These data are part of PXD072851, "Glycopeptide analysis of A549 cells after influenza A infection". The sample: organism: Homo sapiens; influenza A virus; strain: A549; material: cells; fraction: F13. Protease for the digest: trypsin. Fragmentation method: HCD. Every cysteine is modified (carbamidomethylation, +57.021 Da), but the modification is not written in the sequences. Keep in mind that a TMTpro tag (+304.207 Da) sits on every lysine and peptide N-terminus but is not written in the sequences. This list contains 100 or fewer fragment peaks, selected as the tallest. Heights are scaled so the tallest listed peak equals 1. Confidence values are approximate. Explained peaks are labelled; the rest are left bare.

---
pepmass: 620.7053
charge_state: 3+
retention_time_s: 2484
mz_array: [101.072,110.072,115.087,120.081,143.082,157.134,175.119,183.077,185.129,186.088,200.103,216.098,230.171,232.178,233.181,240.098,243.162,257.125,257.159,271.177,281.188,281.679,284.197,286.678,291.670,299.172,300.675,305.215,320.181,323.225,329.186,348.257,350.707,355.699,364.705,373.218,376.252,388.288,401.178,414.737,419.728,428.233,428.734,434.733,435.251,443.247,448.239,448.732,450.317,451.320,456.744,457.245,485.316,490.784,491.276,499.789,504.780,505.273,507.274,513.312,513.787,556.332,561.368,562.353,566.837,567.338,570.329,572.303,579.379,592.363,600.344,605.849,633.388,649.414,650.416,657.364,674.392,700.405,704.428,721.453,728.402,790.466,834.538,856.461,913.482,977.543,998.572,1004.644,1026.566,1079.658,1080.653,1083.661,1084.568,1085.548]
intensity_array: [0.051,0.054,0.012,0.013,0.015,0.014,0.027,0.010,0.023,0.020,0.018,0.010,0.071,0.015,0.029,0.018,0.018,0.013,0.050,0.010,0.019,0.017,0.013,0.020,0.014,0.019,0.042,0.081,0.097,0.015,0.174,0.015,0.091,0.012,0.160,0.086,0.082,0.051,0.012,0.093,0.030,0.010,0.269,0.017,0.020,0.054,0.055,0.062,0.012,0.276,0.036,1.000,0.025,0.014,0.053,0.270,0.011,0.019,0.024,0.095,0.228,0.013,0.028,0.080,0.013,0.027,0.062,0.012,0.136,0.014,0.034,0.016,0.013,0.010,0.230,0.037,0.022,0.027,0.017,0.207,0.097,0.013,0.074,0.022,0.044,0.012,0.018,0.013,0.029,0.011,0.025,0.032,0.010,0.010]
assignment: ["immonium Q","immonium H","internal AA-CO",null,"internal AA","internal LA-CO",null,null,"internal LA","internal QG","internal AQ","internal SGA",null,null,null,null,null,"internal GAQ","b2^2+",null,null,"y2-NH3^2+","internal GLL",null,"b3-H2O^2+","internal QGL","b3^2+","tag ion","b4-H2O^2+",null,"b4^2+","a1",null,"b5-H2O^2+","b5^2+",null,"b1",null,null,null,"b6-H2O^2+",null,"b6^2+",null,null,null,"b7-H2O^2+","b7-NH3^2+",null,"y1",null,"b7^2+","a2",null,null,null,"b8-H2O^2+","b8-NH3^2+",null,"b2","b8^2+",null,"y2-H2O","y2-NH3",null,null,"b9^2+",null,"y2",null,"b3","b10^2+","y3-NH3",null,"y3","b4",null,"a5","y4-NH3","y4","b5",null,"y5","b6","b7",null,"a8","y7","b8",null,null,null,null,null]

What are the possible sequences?
AHSGAQGLLAAQK (confident, 99%)